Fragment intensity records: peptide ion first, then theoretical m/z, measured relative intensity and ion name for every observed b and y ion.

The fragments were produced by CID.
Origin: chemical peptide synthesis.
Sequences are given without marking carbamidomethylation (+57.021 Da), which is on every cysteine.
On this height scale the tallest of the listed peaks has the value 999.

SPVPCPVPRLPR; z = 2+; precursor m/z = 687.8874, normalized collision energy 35
272.172	36	y2
284.160	40	b3
369.243	13	y6²⁺
381.213	12	b4
385.256	41	y3
417.769	26	y7²⁺
497.784	27	y8²⁺
541.244	42	b5
541.357	42	y4
546.311	999	y9²⁺
552.305	12	b10²⁺
595.845	222	y10²⁺
600.832	73	b11²⁺
638.297	110	b6
638.410	110	y5
644.371	136	y11²⁺
737.365	39	b7
737.478	39	y6
834.418	101	b8
834.531	101	y7
990.519	31	b9
994.561	25	y8
1091.614	188	y9
1103.603	39	b10
1190.683	19	y10
1200.656	35	b11

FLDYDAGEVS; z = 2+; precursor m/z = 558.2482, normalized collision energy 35
205.118	205	y2
261.160	99	b2
334.161	50	y3
376.187	135	b3
391.182	263	y4
462.219	235	y5
539.250	735	b4
577.246	145	y6
654.277	197	b5
725.314	338	b6
740.310	123	y7
782.336	64	b7
855.337	105	y8
911.378	999	b8
968.421	23	y9
1010.447	871	b9

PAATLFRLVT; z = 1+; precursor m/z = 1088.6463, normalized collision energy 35
341.182	7	b4
454.266	18	b5
488.319	23	y4
601.334	45	b6
635.388	25	y5
748.472	33	y6
757.436	351	b7
849.519	17	y7
870.520	227	b8
920.556	35	y8
969.588	999	b9
991.594	23	y9

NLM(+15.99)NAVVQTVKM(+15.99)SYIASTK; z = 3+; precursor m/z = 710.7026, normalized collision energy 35
228.134	61	b2
248.160	17	y2
260.160	18	y5²⁺
335.193	14	y3
375.170	50	b3
385.208	26	y7²⁺
406.230	23	y4
489.213	14	b4
519.314	55	y5
522.773	38	y9²⁺
560.250	118	b5
572.308	28	y10²⁺
607.832	28	b11²⁺
622.831	64	y11²⁺
659.318	53	b6
681.349	32	b12²⁺
682.377	75	y6
686.861	85	y12²⁺
724.865	33	b13²⁺
736.395	185	y13²⁺
758.387	18	b7
769.409	12	y7
785.929	297	y14²⁺
806.397	48	b14²⁺
821.448	165	y15²⁺
878.469	506	y16²⁺
886.445	60	b8
916.444	28	y8
941.974	180	b17²⁺
951.987	999	y17²⁺
987.493	6	b9
1008.529	23	y18²⁺
1044.539	14	y9
1086.561	15	b10
1143.608	8	y10
1244.656	2	y11
1372.714	2	y12
1611.787	1	b14

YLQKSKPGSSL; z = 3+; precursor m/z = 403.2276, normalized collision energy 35
132.102	88	y1
219.134	35	y2
267.158	6	b4²⁺
277.155	230	b2
306.166	3	y3
310.674	9	b5²⁺
338.187	16	y7²⁺
363.187	2	y4
374.721	101	b6²⁺
405.213	2	b3
423.248	1	b7²⁺
451.758	10	b8²⁺
460.240	101	y5
466.264	261	y9²⁺
495.274	78	b9²⁺
522.806	311	y10²⁺
533.308	17	b4
538.790	999	b10²⁺
588.335	9	y6
620.340	10	b5
675.367	17	y7
748.435	2	b6
803.462	4	y8
845.488	1	b7
931.521	1	y9